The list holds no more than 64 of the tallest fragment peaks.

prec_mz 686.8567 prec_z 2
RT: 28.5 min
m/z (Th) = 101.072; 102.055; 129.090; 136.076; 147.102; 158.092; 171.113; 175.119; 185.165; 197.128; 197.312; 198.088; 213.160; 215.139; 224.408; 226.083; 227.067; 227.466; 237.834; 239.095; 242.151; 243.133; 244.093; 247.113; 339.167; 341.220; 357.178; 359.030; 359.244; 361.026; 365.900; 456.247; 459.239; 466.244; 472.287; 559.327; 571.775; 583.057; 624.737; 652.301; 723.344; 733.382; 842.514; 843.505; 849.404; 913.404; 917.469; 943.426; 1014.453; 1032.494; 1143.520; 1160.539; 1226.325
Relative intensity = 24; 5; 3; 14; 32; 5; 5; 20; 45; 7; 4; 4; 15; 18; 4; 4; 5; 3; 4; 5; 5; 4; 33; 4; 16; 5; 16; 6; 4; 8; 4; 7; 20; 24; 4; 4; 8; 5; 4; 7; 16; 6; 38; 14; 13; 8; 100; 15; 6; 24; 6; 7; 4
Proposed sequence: VLQDPSSSAEALR - very strong, 99%
Chemical formula: C57H97N17O22
Share of listed intensity explained: 54%
Cleavages seen: 7 of 12
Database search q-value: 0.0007
Stretches of unproven order: V1-L2, P5-S6, A9-E10, A11-L12
Annotation: 101.072 = Q immonium | 102.055 = E immonium | 158.092 = y1-NH3 | 175.119 = y1 | 185.165 = a2 | 213.160 = b2 | 242.151 = LQ internal | 244.093 = QD internal | 341.220 = b3 | 357.178 = LQD internal | 359.244 = y3 | 456.247 = b4 | 459.239 = y9^2 | 559.327 = y5 | 571.775 = y11-H2O^2 | 733.382 = y7 | 917.469 = y9 | 1032.494 = y10 | 1143.520 = y11-NH3 | 1160.539 = y11

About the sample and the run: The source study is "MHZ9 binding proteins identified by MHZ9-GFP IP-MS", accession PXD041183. Source organism: Oryza sativa. Sample conditions: material: etiolated seedlings; treatment: ethylene; dose: 10 μL/L; time: 8 h ethylene, 2-day-old seedlings; extract: GFP-Trap immunoprecipitation. The digestion used trypsin. Source instrument: Q Exactive.